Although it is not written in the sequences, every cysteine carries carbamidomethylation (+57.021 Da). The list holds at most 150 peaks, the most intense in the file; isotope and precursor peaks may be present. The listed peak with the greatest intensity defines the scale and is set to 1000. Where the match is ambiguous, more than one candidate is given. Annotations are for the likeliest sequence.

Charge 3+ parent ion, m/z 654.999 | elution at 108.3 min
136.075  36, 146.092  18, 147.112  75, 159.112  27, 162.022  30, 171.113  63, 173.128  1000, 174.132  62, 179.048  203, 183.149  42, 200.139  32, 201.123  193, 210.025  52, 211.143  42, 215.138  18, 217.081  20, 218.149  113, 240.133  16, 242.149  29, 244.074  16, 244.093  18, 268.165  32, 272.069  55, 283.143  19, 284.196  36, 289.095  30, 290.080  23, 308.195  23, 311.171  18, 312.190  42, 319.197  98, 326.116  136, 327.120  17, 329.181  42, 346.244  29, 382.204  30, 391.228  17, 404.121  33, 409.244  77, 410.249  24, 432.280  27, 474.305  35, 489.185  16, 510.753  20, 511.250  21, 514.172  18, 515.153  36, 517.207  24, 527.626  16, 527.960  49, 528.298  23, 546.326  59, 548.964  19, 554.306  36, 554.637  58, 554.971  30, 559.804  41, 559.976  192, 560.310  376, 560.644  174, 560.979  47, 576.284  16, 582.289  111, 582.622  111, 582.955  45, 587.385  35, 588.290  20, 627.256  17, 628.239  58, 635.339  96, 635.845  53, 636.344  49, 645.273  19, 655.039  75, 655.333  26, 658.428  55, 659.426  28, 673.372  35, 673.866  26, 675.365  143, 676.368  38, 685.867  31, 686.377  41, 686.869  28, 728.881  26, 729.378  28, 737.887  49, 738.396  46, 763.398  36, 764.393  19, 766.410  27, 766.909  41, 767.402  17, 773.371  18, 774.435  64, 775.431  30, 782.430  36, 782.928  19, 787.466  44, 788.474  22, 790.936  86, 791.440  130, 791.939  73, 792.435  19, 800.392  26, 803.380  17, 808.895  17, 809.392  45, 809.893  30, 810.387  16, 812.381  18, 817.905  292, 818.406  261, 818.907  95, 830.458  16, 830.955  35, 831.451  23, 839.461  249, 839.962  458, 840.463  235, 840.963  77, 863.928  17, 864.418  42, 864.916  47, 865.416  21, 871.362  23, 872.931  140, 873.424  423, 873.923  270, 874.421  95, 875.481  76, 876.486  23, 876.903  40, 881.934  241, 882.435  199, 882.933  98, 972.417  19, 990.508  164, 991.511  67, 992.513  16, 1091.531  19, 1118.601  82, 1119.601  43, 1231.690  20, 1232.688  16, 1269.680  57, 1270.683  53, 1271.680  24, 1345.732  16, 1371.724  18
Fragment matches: 147.11 y1 +K; 218.15 y2 +A; 319.20 y3 +T; 432.28 y4 +L; 546.33 y5 +N; 675.37 y6 +E; 774.44 y7 +V; 875.48 y8 +T; 990.51 y9 +D; 1118.60 y10 +K; 559.80 y10²⁺; 1231.69 y11 +L; 1345.73 y12 +N; 673.37 y12²⁺; 737.89 y13²⁺ +E; 817.91 y14²⁺ +C; 881.93 y15²⁺ +Q; 588.29 y15³⁺; 201.12 b2 +SL; 329.18 b3 +Q; 873.42 b15²⁺; 200.14 y2-H2O; 728.88 y13-H2O²⁺; 729.38 y13-NH3²⁺; 808.90 y14-H2O²⁺; 809.39 y14-NH3²⁺; 872.93 y15-H2O²⁺; 311.17 b3-H2O; 864.42 b15-H2O²⁺; 173.13 a2; 215.14 LT internal; 217.08 DT internal; 242.15 LQ internal; 244.09 EN internal; 272.07 CE-H2O internal; 289.10 QC internal; 290.08 CE internal; 404.12 CEN internal; 517.21 CENL internal; 174.13 a2 iso1; 676.37 y6 iso1; 738.40 y13²⁺ iso1; 809.89 y14-NH3²⁺ iso1; 810.39 y14-NH3²⁺ iso2; 818.41 y14²⁺ iso1; 818.91 y14²⁺ iso2; 864.92 b15-H2O²⁺ iso1; 865.42 b15-H2O²⁺ iso2; 873.92 b15²⁺ iso1; 874.42 b15²⁺ iso2; 876.49 y8 iso1; 882.44 y15²⁺ iso1; 882.93 y15²⁺ iso2; 991.51 y9 iso1; 992.51 y9 iso2; 1119.60 y10 iso1; 1232.69 y11 iso1
Peptide: SLQCENLKDTVENLTAK
Reliability: confident
Molecular formula: C81H139N23O31S
Share of listed intensity explained: 51%
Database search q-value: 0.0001
Source protein: Sperm-associated antigen 5 (SPAG5, Q96R06)
Residues: 835-851
Measured neutral mass: 1961.975 Da
Residues whose order the peaks leave open: S1-L2
Likely also present: LGLPPLTPEQQEALQKAK, 3+, precursor 654.37. Ions: 171.11 b2; 284.20 b3; 346.24 y3; 474.31 y4; 587.39 y5; 658.43 y6; 787.47 y7; 1269.68 y11

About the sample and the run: Species in the dataset: Homo sapiens and Mus musculus. The proteins had been digested by trypsin. The measurements were made on Q Exactive.